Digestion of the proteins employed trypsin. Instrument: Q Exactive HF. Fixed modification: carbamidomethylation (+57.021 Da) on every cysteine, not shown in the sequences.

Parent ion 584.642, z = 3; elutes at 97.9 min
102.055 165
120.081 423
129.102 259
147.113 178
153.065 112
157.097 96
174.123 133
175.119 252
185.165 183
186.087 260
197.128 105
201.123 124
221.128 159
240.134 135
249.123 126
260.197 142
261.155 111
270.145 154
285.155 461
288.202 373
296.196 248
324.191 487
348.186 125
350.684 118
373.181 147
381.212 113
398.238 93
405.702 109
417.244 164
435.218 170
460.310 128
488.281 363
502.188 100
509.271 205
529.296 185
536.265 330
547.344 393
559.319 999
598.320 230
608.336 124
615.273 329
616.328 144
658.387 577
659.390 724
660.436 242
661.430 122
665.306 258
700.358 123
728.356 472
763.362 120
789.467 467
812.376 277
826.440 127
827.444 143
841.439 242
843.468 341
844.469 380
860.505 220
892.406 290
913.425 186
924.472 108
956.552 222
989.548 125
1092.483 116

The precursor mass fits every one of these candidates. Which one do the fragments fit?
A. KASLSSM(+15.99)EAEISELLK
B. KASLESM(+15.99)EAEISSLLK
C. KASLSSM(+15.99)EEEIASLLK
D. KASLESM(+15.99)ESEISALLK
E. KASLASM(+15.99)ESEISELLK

Final answer: B, KASLESM(+15.99)EAEISSLLK. In terms of matched b and y ions, the counts are 2 for A, 12 for B, 3 for C, 8 for D and 2 for E.

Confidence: confident
Matched peaks:
y1	147.113
y2	260.197
y4	460.310
y5	547.344
y7	789.467
y8	860.505
y9	989.548
b5	529.296
b6	616.328
b7	763.362
b8	892.406
b10	1092.483
y1-H2O	129.102
b3-NH3	270.145
b6-H2O	598.320
b7-H2O++	373.181
Imm-E	102.055